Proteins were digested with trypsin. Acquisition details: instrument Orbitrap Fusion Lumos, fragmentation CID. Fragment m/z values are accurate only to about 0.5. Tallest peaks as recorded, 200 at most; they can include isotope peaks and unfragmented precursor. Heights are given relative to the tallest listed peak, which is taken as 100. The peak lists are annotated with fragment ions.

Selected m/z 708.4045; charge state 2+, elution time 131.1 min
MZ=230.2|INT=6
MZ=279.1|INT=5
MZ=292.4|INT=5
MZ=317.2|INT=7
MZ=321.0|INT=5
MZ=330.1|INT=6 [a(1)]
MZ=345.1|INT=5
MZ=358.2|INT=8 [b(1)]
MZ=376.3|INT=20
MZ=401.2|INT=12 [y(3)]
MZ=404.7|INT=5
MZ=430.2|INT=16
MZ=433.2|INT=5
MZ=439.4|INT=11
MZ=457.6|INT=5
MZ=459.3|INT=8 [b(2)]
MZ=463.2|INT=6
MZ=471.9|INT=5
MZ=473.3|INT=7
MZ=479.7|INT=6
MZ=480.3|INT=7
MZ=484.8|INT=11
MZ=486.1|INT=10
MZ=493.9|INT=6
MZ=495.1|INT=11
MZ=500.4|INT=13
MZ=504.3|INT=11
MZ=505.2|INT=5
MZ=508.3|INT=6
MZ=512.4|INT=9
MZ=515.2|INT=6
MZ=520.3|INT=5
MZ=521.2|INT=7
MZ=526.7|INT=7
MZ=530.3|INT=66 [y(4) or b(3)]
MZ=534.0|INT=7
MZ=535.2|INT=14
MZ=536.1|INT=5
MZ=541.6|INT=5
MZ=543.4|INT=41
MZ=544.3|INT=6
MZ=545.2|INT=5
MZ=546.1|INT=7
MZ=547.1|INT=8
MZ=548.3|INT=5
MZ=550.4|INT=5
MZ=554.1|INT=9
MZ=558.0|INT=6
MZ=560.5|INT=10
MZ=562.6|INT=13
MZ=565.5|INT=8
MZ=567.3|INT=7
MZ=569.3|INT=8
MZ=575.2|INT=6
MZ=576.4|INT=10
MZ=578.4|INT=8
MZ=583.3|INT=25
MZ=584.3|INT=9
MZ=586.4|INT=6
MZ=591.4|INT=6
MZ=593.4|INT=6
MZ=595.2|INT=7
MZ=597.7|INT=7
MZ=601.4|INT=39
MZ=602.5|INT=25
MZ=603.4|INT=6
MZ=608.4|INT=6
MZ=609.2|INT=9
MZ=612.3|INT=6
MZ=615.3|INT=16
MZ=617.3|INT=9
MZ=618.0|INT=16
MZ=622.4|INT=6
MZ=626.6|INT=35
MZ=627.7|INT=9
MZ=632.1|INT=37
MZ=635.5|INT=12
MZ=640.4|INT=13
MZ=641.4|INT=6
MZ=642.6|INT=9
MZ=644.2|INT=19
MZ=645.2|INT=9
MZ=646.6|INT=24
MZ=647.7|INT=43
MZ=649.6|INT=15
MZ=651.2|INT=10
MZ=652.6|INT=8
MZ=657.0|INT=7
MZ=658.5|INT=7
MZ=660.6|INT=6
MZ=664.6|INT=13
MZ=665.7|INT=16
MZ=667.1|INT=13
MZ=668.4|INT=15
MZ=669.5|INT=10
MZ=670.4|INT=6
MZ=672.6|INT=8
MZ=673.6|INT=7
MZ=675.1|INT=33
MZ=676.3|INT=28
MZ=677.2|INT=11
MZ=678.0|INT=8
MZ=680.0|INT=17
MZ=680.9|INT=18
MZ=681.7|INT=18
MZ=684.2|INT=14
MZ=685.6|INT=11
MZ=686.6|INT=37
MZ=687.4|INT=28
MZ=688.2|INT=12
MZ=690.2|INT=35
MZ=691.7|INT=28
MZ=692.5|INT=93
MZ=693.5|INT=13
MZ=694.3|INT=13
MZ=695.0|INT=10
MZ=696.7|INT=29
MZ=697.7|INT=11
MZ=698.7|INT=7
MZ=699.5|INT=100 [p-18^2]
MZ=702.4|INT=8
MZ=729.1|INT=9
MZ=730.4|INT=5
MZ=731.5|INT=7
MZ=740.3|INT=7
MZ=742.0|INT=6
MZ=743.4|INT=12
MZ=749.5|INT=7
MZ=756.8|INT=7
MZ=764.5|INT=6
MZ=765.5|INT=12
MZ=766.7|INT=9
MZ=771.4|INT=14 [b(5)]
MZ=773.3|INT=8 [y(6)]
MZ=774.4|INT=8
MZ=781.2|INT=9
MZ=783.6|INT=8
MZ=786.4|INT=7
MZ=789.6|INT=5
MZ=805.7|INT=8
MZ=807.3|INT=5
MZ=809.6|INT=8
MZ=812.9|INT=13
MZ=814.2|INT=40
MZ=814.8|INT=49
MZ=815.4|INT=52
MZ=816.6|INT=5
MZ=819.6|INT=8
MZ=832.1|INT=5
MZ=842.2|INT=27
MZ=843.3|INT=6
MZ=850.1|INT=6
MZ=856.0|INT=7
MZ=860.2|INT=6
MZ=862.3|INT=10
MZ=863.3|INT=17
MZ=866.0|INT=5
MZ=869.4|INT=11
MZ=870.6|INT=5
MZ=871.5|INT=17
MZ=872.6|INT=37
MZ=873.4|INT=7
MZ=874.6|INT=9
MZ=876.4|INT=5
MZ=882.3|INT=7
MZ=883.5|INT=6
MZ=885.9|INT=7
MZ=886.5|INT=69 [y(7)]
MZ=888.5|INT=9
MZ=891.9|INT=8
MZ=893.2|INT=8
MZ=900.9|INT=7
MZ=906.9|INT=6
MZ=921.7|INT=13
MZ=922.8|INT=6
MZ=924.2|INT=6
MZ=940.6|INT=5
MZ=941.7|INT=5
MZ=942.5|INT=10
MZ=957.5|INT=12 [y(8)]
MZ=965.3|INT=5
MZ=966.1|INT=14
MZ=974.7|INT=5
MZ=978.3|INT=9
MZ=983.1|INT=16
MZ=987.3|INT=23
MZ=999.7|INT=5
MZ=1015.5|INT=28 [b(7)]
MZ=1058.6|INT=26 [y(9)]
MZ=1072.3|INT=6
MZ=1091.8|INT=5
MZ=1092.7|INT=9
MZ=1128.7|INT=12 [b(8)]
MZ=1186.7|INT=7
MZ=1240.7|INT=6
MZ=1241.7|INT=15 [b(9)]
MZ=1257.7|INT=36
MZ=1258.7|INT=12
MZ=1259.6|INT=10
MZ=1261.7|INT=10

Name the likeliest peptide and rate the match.
1. (tmt)-QTALQDELLR (prob. 0.99)

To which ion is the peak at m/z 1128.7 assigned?
The peak at m/z 1128.7 belongs to b(8), i.e. the first 8 residues (QTALQDEL), charge 1+.

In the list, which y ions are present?
y3, y6, y7, y8 and y9.

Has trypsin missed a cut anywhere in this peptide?
No missed sites.